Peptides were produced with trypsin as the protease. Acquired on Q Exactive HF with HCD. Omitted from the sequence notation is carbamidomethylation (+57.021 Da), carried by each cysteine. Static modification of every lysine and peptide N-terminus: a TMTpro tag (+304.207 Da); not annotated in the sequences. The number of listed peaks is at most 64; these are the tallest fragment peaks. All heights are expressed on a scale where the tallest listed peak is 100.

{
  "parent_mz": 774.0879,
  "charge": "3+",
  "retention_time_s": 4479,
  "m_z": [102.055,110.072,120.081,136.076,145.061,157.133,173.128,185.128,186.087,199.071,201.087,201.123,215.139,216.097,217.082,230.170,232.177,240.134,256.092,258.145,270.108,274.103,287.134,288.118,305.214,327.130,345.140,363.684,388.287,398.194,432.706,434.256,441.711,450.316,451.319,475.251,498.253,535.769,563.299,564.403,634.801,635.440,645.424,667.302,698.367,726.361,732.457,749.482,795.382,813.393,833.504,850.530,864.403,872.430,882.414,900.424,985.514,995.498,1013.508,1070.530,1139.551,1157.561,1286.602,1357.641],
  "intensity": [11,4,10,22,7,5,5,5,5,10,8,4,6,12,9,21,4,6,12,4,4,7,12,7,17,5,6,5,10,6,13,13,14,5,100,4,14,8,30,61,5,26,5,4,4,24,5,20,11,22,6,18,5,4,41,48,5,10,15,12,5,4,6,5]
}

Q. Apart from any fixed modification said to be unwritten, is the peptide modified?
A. No, none to report.

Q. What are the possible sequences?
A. EEYSSIGSEALTNALK
Reliability: 99%

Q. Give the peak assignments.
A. 102.055 [Imm-E], 136.076 [Imm-Y], 145.061 [int(GS)], 157.133 [int(AL-CO)], 173.128 [int(SI-CO)], 185.128 [int(AL)], 186.087 [int(NA)], 199.071 [int(SE-H2O)], 201.087 [int(EA)], 201.123 [int(SI)], 215.139 [int(LT)], 216.097 [int(TN)], 217.082 [int(SE)], 240.134 [int(SIG-H2O)], 256.092 [int(GSE-H2O)], 258.145 [int(SIG)], 270.108 [int(SEA-H2O)], 274.103 [int(GSE)], 287.134 [int(TNA)], 288.118 [int(SEA)], 305.214 [whole tag], 345.140 [int(GSEA)], 434.256 [b1], 451.319 [y1], 563.299 [b2], 564.403 [y2], 635.440 [y3], 698.367 [a3], 726.361 [b3], 732.457 [y4-NH3], 749.482 [y4], 795.382 [b4-H2O], 813.393 [b4], 833.504 [y5-NH3], 850.530 [y5], 872.430 [a5], 882.414 [b5-H2O], 900.424 [b5], 985.514 [a6], 995.498 [b6-H2O], 1013.508 [b6], 1070.530 [b7], 1139.551 [b8-H2O], 1157.561 [b8], 1286.602 [b9], 1357.641 [b10]

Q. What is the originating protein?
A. Bifunctional D-cysteine desulfhydrase/1-aminocyclopropane-1-carboxylate deaminase, mitochondrial (DCD, F4HYF3), residues 174 to 189 (shared; other genes: 3).